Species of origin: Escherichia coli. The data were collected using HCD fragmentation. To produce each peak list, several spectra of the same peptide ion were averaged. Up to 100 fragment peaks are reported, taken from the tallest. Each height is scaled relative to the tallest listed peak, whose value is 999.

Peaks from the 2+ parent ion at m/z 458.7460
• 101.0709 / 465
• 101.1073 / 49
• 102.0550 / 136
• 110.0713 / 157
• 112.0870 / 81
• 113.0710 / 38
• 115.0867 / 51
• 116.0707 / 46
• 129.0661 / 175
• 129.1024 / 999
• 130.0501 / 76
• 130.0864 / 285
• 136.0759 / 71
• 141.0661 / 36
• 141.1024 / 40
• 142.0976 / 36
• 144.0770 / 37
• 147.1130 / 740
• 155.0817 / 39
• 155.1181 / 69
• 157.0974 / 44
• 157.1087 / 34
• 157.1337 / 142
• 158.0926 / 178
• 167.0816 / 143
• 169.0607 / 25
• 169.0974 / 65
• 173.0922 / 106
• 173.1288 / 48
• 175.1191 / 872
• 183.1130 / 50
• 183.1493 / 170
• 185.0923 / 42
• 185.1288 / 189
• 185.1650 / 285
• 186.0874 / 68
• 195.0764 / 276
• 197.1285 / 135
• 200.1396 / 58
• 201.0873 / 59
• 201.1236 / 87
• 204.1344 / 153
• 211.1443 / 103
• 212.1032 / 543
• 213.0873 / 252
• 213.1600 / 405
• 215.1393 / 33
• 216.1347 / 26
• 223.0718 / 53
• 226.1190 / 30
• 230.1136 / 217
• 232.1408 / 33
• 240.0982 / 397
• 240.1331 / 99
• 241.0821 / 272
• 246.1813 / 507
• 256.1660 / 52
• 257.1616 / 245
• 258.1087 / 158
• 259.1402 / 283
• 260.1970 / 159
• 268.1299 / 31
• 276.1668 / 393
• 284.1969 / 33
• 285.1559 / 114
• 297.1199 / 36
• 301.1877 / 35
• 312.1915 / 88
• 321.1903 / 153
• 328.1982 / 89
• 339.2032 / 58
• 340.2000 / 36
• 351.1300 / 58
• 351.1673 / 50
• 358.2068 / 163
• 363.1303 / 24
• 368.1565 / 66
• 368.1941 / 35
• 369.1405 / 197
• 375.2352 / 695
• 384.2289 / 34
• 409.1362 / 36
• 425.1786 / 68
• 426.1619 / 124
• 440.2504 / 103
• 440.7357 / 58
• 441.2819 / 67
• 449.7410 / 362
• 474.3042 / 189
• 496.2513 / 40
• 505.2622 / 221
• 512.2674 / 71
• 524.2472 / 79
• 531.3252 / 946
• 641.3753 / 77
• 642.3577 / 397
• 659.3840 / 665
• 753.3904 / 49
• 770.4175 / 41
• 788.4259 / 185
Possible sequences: {"QEQGVVTR": 0.99}
Calculated monoisotopic mass: 915.4774 Da
Backbone bonds with an ion: 7 of 7
Taxon: Escherichia coli
Stretches of unproven order: none
Fragment annotation: 101.0709: a1 | 102.0550: E immonium | 112.0870: R-NH3 immonium | 129.1024: int. GV-CO | 157.0974: int. GV | 157.1087: y1-H2O | 158.0926: y1-NH3 | 173.1288: int. VT-CO | 175.1191: y1 | 183.1130: int. VT-H2O | 186.0874: int. QG | 201.1236: int. VT | 230.1136: a2 | 240.0982: b2-H2O | 241.0821: b2-NH3 | 256.1660: int. GVV | 257.1616: y5-H2O++ | 258.1087: b2 | 259.1402: y2-NH3 | 276.1668: y2 | 285.1559: int. QGV | 321.1903: y6-H2O++ | 358.2068: y3-NH3 | 368.1565: b3-H2O | 369.1405: b3-NH3 | 375.2352: y3 | 384.2289: int. QGVV | 425.1786: b4-H2O | 426.1619: b4-NH3 | 449.7410: precursor-H2O++ | 474.3042: y4 | 524.2472: b5-H2O | 531.3252: y5 | 641.3753: y6-H2O | 642.3577: y6-NH3 | 659.3840: y6 | 770.4175: y7-H2O | 788.4259: y7